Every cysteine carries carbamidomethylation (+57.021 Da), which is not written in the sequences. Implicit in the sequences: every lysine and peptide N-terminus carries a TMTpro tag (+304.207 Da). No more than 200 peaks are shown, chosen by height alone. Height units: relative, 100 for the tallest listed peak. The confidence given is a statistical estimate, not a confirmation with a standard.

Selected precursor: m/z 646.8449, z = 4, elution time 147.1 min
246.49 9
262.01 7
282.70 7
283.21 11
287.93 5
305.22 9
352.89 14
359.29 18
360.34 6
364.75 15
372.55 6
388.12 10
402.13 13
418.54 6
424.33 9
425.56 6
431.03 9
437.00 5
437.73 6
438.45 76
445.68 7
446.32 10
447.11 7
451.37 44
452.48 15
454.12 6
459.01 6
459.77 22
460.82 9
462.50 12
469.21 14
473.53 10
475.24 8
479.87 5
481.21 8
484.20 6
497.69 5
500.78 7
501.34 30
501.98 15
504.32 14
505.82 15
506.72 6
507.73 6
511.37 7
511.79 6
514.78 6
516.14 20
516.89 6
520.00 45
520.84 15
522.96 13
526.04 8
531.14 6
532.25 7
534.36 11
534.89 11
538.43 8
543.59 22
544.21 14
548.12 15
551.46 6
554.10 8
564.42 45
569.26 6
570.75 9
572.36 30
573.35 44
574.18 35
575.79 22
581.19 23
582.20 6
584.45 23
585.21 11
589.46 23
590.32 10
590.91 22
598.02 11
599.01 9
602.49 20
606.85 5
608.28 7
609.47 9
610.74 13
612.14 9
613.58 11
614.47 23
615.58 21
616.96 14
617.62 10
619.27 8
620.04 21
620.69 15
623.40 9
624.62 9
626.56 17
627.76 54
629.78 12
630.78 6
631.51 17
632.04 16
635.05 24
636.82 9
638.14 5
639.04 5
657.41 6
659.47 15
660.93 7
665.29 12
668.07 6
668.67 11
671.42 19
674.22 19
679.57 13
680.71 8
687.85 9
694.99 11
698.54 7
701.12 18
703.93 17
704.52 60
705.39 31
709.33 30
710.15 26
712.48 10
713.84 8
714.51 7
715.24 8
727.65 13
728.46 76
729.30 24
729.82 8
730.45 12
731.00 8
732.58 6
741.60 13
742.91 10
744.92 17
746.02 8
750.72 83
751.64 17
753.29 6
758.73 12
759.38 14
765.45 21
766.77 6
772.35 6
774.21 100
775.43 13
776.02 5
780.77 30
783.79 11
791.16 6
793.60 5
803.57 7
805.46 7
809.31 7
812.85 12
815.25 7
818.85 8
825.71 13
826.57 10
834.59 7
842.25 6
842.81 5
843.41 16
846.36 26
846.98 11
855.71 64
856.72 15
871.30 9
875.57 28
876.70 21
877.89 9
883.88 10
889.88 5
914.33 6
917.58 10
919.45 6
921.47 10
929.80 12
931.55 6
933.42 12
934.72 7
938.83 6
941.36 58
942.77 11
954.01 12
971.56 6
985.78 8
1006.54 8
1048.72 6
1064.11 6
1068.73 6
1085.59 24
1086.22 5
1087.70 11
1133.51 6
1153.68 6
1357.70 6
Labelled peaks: y3 = 359.29, y5 = 573.35, y6 = 704.52, y7 = 803.57, y8 = 917.58, y10 = 1085.59, y10 2+ = 543.59, y11 2+ = 616.96, y13 2+ = 709.33, y14 2+ = 774.21, y15 2+ = 855.71, b2 = 501.34, b3 = 614.47, b4 = 728.46, b5 = 875.57, b5 2+ = 438.45, b6 2+ = 520.00, b10 2+ = 750.72, b14 2+ = 941.36, b15 2+ = 1006.54, y9-NH3 = 971.56, y3 iso1 = 360.34, y6 iso1 = 705.39, b4 iso1 = 729.30
Peptide matches:
#1 PVLNFYEANFPANVMDVIAR: very high
Monoisotopic mass: 2583.3480 Da; Precursor error: +1.0 ppm; Cleavages seen: 13 of 19; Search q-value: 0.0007; Observed mass: 2583.350 Da; Order not fixed by the main ion series: P1-V2, A8-N9, P11-A12, D16-V17, I18-R20

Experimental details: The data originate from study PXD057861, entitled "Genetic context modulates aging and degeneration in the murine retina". The sample analysed here came from Mus musculus. Cleaved with trypsin. The peptide ions were fragmented by CID; the mass spectrometer was Orbitrap Eclipse. Expect fragment mass errors of up to 0.5 m/z.